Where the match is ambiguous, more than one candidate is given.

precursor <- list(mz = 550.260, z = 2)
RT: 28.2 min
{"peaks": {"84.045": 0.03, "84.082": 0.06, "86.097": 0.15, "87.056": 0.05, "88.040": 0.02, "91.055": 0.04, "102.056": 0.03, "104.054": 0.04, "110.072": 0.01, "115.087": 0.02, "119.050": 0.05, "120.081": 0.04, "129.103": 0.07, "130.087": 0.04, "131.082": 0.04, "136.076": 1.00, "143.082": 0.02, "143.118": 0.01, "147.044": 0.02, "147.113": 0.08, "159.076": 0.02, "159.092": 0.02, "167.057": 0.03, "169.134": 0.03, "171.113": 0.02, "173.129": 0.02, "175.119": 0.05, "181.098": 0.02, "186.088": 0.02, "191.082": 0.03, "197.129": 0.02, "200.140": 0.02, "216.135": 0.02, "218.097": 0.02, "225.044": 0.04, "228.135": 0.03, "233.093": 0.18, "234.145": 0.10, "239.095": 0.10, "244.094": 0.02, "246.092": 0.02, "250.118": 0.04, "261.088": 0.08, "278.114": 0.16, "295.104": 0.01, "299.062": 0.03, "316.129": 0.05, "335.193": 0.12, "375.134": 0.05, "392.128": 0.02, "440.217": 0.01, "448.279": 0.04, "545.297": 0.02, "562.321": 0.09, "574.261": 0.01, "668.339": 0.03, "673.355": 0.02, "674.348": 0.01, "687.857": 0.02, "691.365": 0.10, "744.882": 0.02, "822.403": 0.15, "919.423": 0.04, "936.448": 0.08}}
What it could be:
  YNMENLTSK (confidence 0.99)
Molecular formula: C46H74N12O17S | Calculated monoisotopic mass: 1098.5016 Da | Explained intensity: 72% | Cleavages seen: 8 of 8 | Observed mass: 1098.505 Da | Order taken from the database: none
Peak annotations: 147.113 [y1]; 234.145 [y2]; 335.193 [y3]; 448.279 [y4]; 562.321 [y5]; 691.365 [y6]; 822.403 [y7]; 936.448 [y8]; 278.114 [b2]; 129.103 [y1-H2O]; 130.087 [y1-NH3]; 216.135 [y2-H2O]; 545.297 [y5-NH3]; 673.355 [y6-H2O]; 919.423 [y8-NH3]; 261.088 [b2-NH3]; 392.128 [b3-NH3]; 250.118 [a2]; 200.140 [internal NL-CO]; 218.097 [internal NM-CO]; 228.135 [internal NL]; 244.094 [internal EN]; 246.092 [internal NM]; 375.134 [internal NME]; 84.045 [immonium E-H2O]; 84.082 [immonium K-NH3]; 86.097 [immonium L/I]; 87.056 [immonium N]; 102.056 [immonium E]; 104.054 [immonium M]; 136.076 [immonium Y]

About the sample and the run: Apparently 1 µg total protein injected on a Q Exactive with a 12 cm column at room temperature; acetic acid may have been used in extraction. Cleaved with trypsin. The experiment used HCD for fragmentation.